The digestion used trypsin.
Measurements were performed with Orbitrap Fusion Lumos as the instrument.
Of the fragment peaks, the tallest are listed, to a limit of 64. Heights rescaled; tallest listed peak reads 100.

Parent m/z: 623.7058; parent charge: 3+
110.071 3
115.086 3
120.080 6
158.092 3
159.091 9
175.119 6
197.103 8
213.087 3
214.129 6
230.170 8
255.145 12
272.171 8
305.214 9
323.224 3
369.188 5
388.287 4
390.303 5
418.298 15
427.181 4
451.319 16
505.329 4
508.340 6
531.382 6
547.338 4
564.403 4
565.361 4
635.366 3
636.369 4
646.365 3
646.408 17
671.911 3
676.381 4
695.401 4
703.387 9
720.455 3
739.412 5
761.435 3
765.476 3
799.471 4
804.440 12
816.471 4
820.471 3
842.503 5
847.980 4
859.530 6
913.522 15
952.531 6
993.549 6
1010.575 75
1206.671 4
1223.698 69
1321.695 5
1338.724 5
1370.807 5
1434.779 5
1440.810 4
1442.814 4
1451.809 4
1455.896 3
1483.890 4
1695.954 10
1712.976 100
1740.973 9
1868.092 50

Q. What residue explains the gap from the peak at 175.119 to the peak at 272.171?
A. A difference of 97.052 is observed; it matches proline (P), residue mass 97.053.

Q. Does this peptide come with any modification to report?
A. Yes, the peptide carries a TMTpro tag on the N-terminus and deamidation on N3.

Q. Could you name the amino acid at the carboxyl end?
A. Arginine (R)

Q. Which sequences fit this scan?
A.
- [TMTpro]-ILN[Deamidated]GRPPLGFLNPR | 99%

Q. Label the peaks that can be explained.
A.
- 120.080: immonium F
- 158.092: y1-NH3
- 175.119: y1
- 214.129: GR internal
- 255.145: y2-NH3
- 272.171: y2
- 305.214: whole tag
- 369.188: y3-NH3
- 390.303: a1
- 418.298: b1
- 531.382: b2
- 646.365: y5
- 646.408: b3
- 703.387: y6
- 799.471: b12++
- 816.471: y7
- 842.503: b5-NH3
- 859.530: b5
- 913.522: y8
- 993.549: y9-NH3
- 1010.575: y9
- 1206.671: y11-NH3
- 1223.698: y11
- 1321.695: y12-NH3
- 1338.724: y12
- 1370.807: b10
- 1434.779: y13-NH3
- 1451.809: y13
- 1455.896: a11
- 1483.890: b11